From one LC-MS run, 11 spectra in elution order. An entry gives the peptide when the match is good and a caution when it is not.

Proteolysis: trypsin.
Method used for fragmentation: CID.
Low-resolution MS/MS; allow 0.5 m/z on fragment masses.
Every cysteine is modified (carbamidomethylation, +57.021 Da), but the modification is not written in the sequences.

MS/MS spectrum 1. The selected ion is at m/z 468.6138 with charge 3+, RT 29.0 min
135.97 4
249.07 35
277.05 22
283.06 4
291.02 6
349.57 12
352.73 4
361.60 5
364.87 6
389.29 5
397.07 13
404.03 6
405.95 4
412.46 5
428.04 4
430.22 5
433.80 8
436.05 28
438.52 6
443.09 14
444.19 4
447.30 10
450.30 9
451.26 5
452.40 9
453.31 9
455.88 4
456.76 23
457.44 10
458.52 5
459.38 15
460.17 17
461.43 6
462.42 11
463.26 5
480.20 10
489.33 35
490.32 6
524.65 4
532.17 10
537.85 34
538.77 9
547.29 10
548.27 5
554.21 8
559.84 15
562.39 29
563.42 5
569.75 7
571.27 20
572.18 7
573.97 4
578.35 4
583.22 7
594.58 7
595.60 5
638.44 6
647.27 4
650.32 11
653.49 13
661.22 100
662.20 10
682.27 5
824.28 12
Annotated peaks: y7^2 405.95 | b9^2 460.17 | y9^2 489.33 | y10^2 537.85 | y11^2 573.97 | y5 583.22 | y12^2 638.44 | y6 682.27
Hits:
#1 KEAPPAKVPEIPK (99%)

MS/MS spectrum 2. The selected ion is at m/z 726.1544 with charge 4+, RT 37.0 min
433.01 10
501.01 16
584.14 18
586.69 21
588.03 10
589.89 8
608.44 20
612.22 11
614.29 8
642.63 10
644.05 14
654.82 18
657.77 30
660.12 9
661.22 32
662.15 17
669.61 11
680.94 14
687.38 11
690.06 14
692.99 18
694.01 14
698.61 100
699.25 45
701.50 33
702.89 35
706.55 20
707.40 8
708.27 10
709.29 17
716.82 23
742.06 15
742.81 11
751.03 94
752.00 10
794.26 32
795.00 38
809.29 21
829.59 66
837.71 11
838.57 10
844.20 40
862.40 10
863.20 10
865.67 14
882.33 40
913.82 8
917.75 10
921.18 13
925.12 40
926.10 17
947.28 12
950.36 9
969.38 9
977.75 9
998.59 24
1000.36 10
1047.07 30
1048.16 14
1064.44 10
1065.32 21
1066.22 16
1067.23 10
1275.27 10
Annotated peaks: b6 584.14 | b12^2 or y6-NH3 608.44 | y21^3 698.61 | b14^2 701.50 | y15^2 751.03 | y16^2 794.26 | b8 809.29 | y25^3 829.59 | y17^2 844.20 | b18^2 865.67 | y27^3 882.33 | y19^2 950.36 | y20^2 998.59 | y21^2 1047.07
Hits:
#1 KEASPAPKPPVLVSPSGSPQPKPGPPQAR (99%)

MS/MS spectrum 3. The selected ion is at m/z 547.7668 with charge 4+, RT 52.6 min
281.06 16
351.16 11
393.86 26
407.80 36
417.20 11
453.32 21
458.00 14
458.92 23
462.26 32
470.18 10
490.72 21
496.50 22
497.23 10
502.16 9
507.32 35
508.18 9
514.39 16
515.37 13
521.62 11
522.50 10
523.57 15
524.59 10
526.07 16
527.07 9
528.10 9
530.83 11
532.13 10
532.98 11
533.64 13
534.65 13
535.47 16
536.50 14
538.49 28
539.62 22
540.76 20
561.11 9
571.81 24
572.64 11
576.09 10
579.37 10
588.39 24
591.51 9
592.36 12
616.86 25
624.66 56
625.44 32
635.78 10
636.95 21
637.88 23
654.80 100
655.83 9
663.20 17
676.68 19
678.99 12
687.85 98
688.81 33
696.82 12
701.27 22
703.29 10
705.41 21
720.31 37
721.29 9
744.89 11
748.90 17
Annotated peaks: b7^2 407.80 | y3 417.20 | y9^2 507.32 | y10^2 571.81 | b10^2 588.39 | b11^2 616.86 | y12^2 687.85 | b6 701.27
Hits:
#1 REGPNFITMEGTVSDHIER (90%)

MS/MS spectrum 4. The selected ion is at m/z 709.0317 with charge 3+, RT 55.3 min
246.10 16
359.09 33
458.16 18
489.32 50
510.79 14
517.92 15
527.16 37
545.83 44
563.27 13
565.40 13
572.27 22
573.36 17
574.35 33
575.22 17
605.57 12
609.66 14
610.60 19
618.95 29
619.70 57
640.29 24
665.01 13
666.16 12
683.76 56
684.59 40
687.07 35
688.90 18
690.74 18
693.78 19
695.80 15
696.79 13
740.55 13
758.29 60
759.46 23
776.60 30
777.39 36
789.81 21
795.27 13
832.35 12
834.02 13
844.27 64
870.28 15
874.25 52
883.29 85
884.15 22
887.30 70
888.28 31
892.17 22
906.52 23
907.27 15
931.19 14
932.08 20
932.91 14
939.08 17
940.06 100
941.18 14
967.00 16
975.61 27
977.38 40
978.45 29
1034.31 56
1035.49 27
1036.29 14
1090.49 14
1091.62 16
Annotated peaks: b9^2 or y8^2 517.92 | y9^2 or b10^2 545.83 | b11^2 or y10^2 610.60 | y12^2 687.07 | y6 777.39 | b8 906.52 | b16^2 907.27 | b17-H2O^2 967.00 | y8 or b9 1034.31 | b10 or y9 1091.62
Hits:
#1 RLQWPAGPQGEKAEQHHR (90%)

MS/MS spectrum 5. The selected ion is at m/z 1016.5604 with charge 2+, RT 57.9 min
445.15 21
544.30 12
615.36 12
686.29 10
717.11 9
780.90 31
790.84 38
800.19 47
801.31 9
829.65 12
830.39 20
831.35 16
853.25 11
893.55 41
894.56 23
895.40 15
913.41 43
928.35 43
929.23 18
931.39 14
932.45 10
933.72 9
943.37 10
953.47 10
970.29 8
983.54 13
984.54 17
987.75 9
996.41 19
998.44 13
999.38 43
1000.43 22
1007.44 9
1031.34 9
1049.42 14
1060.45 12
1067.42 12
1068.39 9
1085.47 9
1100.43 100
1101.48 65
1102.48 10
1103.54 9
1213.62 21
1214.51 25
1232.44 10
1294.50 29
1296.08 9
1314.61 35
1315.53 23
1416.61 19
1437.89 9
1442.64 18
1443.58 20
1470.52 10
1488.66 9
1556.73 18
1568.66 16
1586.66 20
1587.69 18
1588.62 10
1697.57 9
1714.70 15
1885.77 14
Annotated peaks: y4 445.15 | y5 544.30 | y6 615.36 | y7 686.29 | b7 717.11 | y8 or b8-H2O 800.19 | b9-H2O 913.41 | y9 928.35 | y9+i 929.23 | b9 931.39 | b9+i 932.45 | y10 999.38 | y10+i 1000.43 | b11-H2O 1085.47 | y11 1100.43 | y11+i 1101.48 | y12 1213.62 | b12-NH3 1214.51 | y13 1314.61 | y13+i 1315.53 | b14 1416.61 | y14 1442.64 | y14+i 1443.58 | b15-NH3 1470.52 | b16-H2O 1568.66 | b16 1586.66 | b16+i 1587.69 | b17 1714.70
Hits:
#1 TSSVTLQTITAQNAAVQAVK at M+1 (90%)

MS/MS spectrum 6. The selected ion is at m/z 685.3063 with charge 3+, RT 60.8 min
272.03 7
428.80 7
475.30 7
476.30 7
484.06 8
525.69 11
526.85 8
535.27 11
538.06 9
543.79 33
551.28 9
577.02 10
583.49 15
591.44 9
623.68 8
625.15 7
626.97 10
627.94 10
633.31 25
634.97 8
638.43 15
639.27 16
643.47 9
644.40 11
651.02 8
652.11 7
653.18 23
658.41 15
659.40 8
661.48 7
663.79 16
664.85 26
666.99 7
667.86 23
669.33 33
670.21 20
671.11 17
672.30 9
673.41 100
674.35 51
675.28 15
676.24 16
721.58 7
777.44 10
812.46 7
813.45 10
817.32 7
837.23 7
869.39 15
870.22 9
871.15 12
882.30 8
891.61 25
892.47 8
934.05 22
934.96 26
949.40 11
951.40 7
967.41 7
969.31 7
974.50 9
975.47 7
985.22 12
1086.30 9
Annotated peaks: b13-H2O^2 626.97 | b8 813.45 | b10-H2O 949.40 | b10 967.41
Hits:
#1 REPDSNGGGPTTTGGPPAGAEE (60%)
#2 anything else (40%)

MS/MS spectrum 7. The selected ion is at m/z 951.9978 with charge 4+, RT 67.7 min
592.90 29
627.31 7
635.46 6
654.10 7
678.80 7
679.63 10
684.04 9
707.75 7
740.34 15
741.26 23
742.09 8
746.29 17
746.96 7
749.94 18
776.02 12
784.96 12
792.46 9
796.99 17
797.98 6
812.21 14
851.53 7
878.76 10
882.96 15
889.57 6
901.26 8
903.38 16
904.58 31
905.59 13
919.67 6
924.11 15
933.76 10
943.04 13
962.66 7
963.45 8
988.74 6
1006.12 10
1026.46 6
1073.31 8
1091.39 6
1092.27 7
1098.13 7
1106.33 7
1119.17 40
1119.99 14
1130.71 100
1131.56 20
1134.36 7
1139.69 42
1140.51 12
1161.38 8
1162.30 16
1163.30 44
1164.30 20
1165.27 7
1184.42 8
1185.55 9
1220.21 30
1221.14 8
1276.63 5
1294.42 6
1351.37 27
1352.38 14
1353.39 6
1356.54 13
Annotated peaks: b11^2 627.31 | y11^2 635.46 | b12^2 684.04 | b14^2 784.96 | y14^2 792.46 | y17^2 962.66 | y18^2 1006.12 | y20^2 1119.17 | y31^3 1139.69 | y22^2 1220.21 | y23^2 1276.63
Hits:
#1 LFQPSRPSLNLLDSPESPQDSQVPSVHVEVHLPR (90%)

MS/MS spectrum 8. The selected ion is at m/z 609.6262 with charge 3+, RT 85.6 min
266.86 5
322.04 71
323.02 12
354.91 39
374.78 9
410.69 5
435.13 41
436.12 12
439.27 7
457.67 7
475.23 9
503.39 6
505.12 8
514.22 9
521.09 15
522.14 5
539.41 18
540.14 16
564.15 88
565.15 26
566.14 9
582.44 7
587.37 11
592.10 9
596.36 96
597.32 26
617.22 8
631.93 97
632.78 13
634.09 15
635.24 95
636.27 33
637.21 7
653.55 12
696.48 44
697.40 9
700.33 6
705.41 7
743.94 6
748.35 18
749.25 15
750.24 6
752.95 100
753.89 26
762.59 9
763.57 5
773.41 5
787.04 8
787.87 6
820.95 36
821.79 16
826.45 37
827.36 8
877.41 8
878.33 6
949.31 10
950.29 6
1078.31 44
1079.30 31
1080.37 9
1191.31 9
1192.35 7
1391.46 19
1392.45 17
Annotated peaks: y2 322.04 | y6^2 374.78 | b8^2 410.69 | y3 435.13 | y3+i 436.12 | y7^2 439.27 | b9^2 475.23 | b5 521.09 | b5+i 522.14 | y9^2 539.41 | b10^2 540.14 | y4 564.15 | y4+i 565.15 | b11-H2O^2 587.37 | b11^2 596.36 | y5-H2O or b6-NH3 617.22 | b12^2 631.93 | b6 634.09 | y5 635.24 | y5+i 636.27 | y11^2 653.55 | b13^2 696.48 | b14-H2O^2 743.94 | y6 748.35 | b14^2 752.95 | y14^2 820.95 | b15^2 826.45 | y7 877.41 | b9 949.31 | b9+i 950.29 | b10 1078.31 | b10+i 1079.30 | b11 1191.31 | b13 1391.46 | b13+i 1392.45
Hits:
#1 NADGYIDAEELAEIFR at M+1 (90%)

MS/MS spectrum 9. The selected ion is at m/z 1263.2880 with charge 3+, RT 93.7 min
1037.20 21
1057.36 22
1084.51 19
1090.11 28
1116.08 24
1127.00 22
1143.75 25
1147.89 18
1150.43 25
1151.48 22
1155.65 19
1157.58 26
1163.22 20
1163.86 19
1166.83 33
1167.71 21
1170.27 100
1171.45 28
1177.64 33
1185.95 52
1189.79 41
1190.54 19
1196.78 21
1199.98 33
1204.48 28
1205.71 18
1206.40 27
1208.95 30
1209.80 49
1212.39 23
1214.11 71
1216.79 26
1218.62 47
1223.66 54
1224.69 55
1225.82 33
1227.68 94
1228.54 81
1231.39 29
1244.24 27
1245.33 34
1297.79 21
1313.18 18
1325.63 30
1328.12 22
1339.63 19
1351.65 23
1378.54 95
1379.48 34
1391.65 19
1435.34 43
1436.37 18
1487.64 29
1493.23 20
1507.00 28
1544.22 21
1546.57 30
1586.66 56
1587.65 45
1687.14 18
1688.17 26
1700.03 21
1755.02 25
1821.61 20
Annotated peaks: b19^2 or b29^3 1090.11 | y30^3 1163.22 | y20^2 1199.98 | y23^2 1378.54 | y25^2 1493.23 | b26^2 1507.00 | y26^2 1544.22 | b32^2 1821.61
Hits:
#1 GLMISLSTDDPMQFHFTKEPLMEEYAIAAQVFK (90%)

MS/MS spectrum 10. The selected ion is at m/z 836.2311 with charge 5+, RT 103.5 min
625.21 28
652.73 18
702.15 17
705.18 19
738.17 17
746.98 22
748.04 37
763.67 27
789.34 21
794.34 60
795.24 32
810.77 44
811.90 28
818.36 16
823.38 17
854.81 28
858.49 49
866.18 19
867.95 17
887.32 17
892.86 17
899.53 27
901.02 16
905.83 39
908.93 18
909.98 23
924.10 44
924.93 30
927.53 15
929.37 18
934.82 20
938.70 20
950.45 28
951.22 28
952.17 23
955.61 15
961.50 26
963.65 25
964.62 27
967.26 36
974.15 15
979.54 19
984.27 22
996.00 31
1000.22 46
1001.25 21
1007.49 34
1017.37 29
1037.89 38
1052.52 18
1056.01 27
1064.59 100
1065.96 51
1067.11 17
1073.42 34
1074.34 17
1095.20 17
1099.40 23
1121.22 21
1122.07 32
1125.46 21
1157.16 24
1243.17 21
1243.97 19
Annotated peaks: y7 818.36 | y16^2 924.10 | y8-NH3 961.50 | b19^2 1073.42
Hits:
#1 MLLADQGQSWKEEVVTIDTWMQGLLKPTCLYGQLPK (90%)

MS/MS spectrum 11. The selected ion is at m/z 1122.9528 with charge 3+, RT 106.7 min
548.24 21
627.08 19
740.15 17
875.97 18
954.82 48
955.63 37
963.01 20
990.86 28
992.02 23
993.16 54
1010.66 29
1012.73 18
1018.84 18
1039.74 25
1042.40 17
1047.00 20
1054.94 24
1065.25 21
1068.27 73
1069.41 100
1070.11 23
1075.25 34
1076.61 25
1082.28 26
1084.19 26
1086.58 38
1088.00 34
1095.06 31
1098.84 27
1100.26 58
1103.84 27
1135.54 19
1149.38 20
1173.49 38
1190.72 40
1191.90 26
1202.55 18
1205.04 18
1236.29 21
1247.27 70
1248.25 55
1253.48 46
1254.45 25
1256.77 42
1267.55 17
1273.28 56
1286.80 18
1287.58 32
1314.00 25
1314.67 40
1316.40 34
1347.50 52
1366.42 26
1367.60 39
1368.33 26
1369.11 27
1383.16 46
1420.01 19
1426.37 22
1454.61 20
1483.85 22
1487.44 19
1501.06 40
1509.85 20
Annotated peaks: y4 548.24 | y16^2 875.97 | y18^2 954.82 | y19^2 1018.84 | y20^2 1068.27 | y9 1069.41 | b23^2 1149.38 | y22^2 1190.72 | y23^2 1247.27 | y11 1253.48 | y11+i 1254.45 | y25^2 1347.50 | y12 1366.42 | y26^2 1383.16 | y27^2 1426.37 | y28^2 1483.85
Hits:
#1 VSTLDSASILLMVQGTVTAIIPSAHAEIPLYR (99%)